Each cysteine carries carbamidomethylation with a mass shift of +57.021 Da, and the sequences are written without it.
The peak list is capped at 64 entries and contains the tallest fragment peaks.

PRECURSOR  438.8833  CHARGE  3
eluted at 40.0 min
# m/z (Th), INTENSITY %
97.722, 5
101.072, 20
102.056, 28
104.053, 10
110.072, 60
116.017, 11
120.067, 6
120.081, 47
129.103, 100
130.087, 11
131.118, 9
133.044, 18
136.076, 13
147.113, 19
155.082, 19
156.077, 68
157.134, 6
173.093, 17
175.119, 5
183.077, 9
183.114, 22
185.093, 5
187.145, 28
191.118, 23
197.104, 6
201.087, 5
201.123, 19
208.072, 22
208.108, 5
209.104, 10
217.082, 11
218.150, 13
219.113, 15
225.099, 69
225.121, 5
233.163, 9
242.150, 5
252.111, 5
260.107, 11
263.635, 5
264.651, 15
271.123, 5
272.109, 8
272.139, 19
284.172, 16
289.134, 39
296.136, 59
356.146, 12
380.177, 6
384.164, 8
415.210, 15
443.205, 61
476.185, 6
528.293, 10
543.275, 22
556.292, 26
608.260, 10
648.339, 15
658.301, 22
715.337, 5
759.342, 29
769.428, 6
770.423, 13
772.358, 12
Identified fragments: 156.077 y1 +H, 284.172 y2 +K, 543.275 y4 +VC, 272.139 y4^2, 658.301 y5 +D, 759.342 y6 +T, 380.177 y6^2, 225.099 b2 +SH, 296.136 b3 +A, 443.205 b4 +F, 556.292 b5 +I, 772.358 b7 +TD, 197.104 a2, 415.210 a4, 528.293 a5, 191.118 int(AF-CO), 209.104 int(HA), 217.082 int(TD), 219.113 int(AF), 260.107 int(VC), 289.134 int(CK), 476.185 int(TDVC), 110.072 imm(H), 120.081 imm(F), 133.044 imm(C(cam))
Assignment: SHAFITDVCKH
Chance of being right: 99%
Close rivals: none in contention
PTMs: only the fixed ones
Molecular formula: C57H87N17O17S
Error: +7.2 ppm
Matched intensity: 56%
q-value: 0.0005
Source protein: Neuropeptide ShK-like2 (A7SRR3)
Protein positions: 77-87
Specificity: one end was not made by the enzyme

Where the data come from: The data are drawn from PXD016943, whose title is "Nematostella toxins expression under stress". Sample source (organism): Nematostella vectensis. Three female polyps per tube frozen in liquid nitrogen, lysed in 8 M urea/400 mM ammonium bicarbonate, centrifuged, BCA assay; 10 µg protein analysed by LC-MS/MS on Q Exactive Plus, label-free quantification, technical triplicates. Sample conditions: material: whole polyps (3 females pooled); strain: North Carolina population; treatment: control (20 °C, normal conditions). Digestion protease: trypsin. Fragmentation technique: HCD.